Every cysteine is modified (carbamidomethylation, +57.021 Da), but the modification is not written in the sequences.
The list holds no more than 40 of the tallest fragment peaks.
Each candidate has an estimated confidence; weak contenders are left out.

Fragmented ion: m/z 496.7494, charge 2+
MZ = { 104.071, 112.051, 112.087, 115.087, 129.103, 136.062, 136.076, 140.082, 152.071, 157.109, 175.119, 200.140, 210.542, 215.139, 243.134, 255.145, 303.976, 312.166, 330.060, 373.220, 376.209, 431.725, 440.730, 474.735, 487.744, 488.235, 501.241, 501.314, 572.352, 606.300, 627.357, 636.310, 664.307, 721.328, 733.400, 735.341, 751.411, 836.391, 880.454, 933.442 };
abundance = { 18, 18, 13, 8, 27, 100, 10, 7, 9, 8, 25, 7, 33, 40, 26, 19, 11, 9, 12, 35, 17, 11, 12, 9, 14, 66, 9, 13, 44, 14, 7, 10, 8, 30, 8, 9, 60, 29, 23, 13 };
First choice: RTENYGPR 99%
PTMs: none | Formula: C41H65N15O14 | Calculated mass: 991.4835 Da | Bonds covered: 7 of 7 | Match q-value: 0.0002 | Protein: Intracellular hyaluronan-binding protein 4 (Habp4, Q9JKS5) | Species: Mus musculus | Order not fixed by the main ion series: none
Peak labels:
  112.087 Imm-R-NH3
  136.076 Imm-Y
  157.109 y1-H2O
  175.119 y1
  255.145 y2-NH3
  312.166 y3-NH3
  487.744 p-H2O++
  488.235 p-NH3++
  501.241 b4
  606.300 y5
  636.310 a5
  664.307 b5
  721.328 b6
  735.341 y6
  836.391 y7

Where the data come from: Sample from Mus musculus. Sample conditions: material: brain hemisphere dissociated cells; genotype: wild type (R6/2 littermate); treatment: UV cross-linked (254 nm); extract: oligo(dT) pull-down of RNA-bound peptides; method: Q Exactive HF, C18 nanoLC, DDA. Proteolytic enzyme: trypsin. Fragmentation = HCD.